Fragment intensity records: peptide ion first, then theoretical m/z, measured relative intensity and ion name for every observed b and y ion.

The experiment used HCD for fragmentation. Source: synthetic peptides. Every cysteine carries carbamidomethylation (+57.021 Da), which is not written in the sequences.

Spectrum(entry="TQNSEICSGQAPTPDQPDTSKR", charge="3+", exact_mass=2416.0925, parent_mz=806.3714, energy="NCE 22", mzs=[872.900, 929.442, 522.259, 621.310, 1037.479, 993.963, 1094.500, 792.884, 656.828, 749.368, 352.190, 230.114, 703.373, 673.315, 431.188, 560.231, 416.220, 1043.512, 1241.612, 1176.495, 344.156, 831.432, 1374.595, 833.346, 1105.458, 491.294, 920.378, 572.783, 175.119, 977.399, 720.857, 473.733, 390.246, 1312.649], intensities=[999, 808, 807, 679, 611, 469, 383, 341, 292, 238, 236, 231, 172, 147, 145, 144, 140, 134, 127, 120, 105, 76, 65, 63, 54, 53, 52, 38, 36, 28, 25, 22, 16, 15], annotation=["y16++", "y17++", "y9++", "y11++", "y19++", "y18++", "y20++", "y15++", "y12++", "y14++", "y6++", "b2", "y6", "b6", "b4", "b5", "y7++", "y9", "y11", "b11", "b3", "y7", "b13", "b7", "b10", "y4", "b8", "y10++", "y1", "b9", "y13++", "y8++", "y3", "y12"])

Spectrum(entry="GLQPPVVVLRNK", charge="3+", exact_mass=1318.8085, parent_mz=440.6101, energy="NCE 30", mzs=[511.329, 462.803, 924.599, 728.478, 629.409, 171.113, 530.337, 530.341, 827.546, 299.171, 414.277, 417.257, 364.742, 315.208, 147.113, 261.156, 592.345, 575.359, 265.674], intensities=[999, 455, 298, 255, 214, 168, 114, 114, 101, 43, 35, 34, 32, 17, 16, 13, 8, 3, 2], annotation=["y9++", "y8++", "y8", "y6", "y5", "b2", "b10++", "y4", "y7", "b3", "y7++", "y3", "y6++", "y5++", "y1", "y2", "b6", "y10++", "y4++"])

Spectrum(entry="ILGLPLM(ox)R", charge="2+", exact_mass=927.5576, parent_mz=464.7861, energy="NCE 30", mzs=[702.397, 532.291, 284.197, 227.175, 815.481, 266.649, 175.119, 645.375, 323.191, 408.244, 397.281, 435.238], intensities=[999, 761, 527, 325, 215, 100, 64, 58, 18, 18, 16, 15], annotation=["y6", "y4", "b3", "b2", "y7", "y4++", "y1", "y5", "y5++", "y7++", "b4", "y3"])

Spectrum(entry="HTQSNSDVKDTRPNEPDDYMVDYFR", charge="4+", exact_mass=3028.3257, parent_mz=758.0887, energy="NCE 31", mzs=[699.346, 600.278, 770.306, 485.251, 830.387, 1016.939, 959.425, 679.635, 239.114, 993.450, 175.119, 1018.949, 1080.986, 1108.477, 869.375, 855.396, 964.763, 1100.480, 720.993, 556.752, 1320.557, 961.435, 660.782, 685.326, 322.187, 733.989, 1130.521, 1231.550, 641.293, 243.129, 570.599, 568.247], intensities=[999, 784, 734, 644, 568, 537, 404, 365, 341, 336, 303, 291, 257, 169, 156, 154, 150, 149, 122, 114, 110, 109, 99, 98, 95, 95, 92, 90, 88, 83, 66, 63], annotation=["y5", "y4", "b7", "y3", "y6", "y16++", "y15++", "b18+++", "b2", "y7", "y1", "b18++", "y17++", "y8", "b8", "b15++", "y24+++", "b19++", "y17+++", "b10++", "y10", "b17++", "y10++", "b12++", "y2", "b19+++", "y18++", "y20++", "b17+++", "y3++", "b15+++", "b5"])